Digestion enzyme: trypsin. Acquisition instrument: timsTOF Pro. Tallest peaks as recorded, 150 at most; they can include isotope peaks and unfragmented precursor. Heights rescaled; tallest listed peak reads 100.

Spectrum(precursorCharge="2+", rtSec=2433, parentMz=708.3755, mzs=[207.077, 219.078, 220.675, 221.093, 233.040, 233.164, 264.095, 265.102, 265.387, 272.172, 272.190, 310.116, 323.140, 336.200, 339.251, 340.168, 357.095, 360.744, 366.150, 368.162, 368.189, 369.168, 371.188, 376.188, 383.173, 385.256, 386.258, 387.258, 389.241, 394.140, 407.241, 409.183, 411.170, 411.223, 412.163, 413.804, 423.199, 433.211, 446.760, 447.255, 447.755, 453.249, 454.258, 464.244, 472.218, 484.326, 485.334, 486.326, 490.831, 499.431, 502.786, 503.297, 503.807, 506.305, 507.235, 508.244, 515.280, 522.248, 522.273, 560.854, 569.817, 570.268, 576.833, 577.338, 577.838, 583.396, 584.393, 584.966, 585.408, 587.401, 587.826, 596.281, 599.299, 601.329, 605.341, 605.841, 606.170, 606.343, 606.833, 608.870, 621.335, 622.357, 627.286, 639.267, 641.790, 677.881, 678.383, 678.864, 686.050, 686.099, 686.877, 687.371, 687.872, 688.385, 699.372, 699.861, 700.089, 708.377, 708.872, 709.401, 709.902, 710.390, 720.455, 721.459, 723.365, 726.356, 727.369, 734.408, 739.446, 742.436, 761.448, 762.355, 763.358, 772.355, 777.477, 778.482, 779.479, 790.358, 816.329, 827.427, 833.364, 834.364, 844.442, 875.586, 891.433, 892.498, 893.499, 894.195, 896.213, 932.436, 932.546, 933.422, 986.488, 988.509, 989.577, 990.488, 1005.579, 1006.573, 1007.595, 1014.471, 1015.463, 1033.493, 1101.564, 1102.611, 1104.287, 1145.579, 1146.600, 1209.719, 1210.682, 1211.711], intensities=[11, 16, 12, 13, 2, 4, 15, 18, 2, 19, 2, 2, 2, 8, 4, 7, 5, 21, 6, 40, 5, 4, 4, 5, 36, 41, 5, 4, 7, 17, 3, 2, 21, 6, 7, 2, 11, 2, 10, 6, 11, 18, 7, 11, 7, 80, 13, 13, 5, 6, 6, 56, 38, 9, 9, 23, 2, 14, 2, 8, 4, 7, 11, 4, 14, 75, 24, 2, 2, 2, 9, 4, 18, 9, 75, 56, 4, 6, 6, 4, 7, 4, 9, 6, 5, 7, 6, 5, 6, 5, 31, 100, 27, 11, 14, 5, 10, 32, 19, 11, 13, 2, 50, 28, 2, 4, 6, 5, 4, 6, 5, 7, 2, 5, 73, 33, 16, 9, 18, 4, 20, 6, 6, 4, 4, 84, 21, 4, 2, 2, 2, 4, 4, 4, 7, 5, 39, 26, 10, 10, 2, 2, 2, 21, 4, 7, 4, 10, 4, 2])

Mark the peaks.
207.077	b1
264.095	b2
272.172	y2
310.116	internal DGH
376.188	internal FID
383.173	a3
385.256	y3
386.258	y3 M+1
389.241	y7++
409.183	internal DGHV
411.170	b3
423.199	internal IDGH
433.211	internal GFID
446.760	y8++
484.326	y4
485.334	y4 M+1
503.297	y9++
576.833	y10++
577.338	y10++ M+1
583.396	y5
605.341	y11++
605.841	y11++ M+1
606.343	y11++ M+2
639.267	b5
699.372	precursor-H2O++
699.861	precursor-NH3++
708.377	precursor++
708.872	precursor++ M+1
720.455	y6
721.459	y6 M+1
777.477	y7
778.482	y7 M+1
833.364	b7
834.364	b7 M+1
892.498	y8
893.499	y8 M+1
932.436	b8
1005.579	y9

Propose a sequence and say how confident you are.
1. (carb)-YGFIDGHVVIPR (0.85)

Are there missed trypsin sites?
The peptide contains none.

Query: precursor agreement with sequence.
The error is +0.5 ppm relative to the theoretical m/z of 708.3751.

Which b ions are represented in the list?
b1, b2, b3, b5, b7 and b8.

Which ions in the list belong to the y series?
y2, y3, y4, y5, y6, y7, y8, y9, y10 and y11.